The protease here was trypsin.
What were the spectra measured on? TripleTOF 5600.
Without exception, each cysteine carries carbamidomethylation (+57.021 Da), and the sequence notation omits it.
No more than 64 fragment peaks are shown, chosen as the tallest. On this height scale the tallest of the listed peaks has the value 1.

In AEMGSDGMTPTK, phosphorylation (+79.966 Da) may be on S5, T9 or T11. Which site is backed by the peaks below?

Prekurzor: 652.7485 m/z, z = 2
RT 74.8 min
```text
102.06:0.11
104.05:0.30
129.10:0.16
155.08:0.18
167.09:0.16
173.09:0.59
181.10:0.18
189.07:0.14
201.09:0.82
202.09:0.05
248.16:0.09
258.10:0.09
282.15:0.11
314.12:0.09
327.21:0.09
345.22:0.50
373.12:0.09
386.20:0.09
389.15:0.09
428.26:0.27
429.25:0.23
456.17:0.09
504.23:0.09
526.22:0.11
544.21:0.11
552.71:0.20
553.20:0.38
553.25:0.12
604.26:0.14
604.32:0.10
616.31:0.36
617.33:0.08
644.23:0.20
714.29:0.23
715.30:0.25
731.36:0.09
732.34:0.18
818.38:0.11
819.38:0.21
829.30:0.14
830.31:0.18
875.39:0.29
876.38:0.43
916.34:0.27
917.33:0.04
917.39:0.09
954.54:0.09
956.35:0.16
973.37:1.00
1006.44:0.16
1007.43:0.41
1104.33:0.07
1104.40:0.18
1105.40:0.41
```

A modification at T9 accounts for y2 at 248.16 and y3 at 345.22, whereas one at T11 does not. Judged by y4 at 526.22, y6 at 714.29 and y7 at 829.30, the fit is to T9 and not to S5. Site: T9. Peptide: AEMGSDGMT[Phospho]PTK.

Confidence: 0.98
Fragment matches:
  104.05 Imm-M
  129.10 y1-H2O
  173.09 a2
  201.09 b2
  202.09 b2 isotope
  248.16 y2
  314.12 b3-H2O
  345.22 y3
  389.15 b4
  428.26 y4-H3PO4
  526.22 y4
  552.71 y10++
  616.31 y6-H3PO4
  644.23 precursor-NH3++
  714.29 y6
  818.38 y8-H3PO4
  829.30 y7
  875.39 y9-H3PO4
  916.34 y8
  956.35 y9-NH3
  973.37 y9
  1006.44 y10-H3PO4
  1104.40 y10